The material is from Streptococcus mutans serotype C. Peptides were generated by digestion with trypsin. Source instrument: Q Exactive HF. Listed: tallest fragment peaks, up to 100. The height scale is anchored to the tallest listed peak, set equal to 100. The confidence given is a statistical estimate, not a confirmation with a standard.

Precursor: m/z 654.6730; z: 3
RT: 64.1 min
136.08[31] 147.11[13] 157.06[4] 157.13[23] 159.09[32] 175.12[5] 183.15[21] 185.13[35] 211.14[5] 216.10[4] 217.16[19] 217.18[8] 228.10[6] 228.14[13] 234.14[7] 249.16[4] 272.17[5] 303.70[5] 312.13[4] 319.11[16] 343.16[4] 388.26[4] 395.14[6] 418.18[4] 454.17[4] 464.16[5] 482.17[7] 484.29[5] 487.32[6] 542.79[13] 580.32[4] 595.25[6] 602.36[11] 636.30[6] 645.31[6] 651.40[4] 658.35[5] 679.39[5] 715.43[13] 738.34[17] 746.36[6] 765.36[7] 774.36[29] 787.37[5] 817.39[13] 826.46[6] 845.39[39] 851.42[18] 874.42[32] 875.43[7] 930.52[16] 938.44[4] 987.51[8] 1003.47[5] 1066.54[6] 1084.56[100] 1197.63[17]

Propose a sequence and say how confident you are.
1. IAVSC[+57.0215]AYLPLSESSHISK [near certain, 99%]

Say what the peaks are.
136.08 imm Y | 147.11 y1 | 157.13 a2 | 183.15 internal-LP-CO | 185.13 b2 | 211.14 internal-LP | 234.14 y2 | 312.13 internal-SSH | 319.11 internal-SC[+57.0215]A | 395.14 internal-C[+57.0215]AY | 418.18 internal-AVSC[+57.0215] | 482.17 internal-SC[+57.0215]AY | 484.29 y4 | 542.79 y10(2+) | 658.35 y6 | 765.36 b7 | 874.42 y8 | 987.51 y9 | 1066.54 y10-H2O | 1084.56 y10 | 1197.63 y11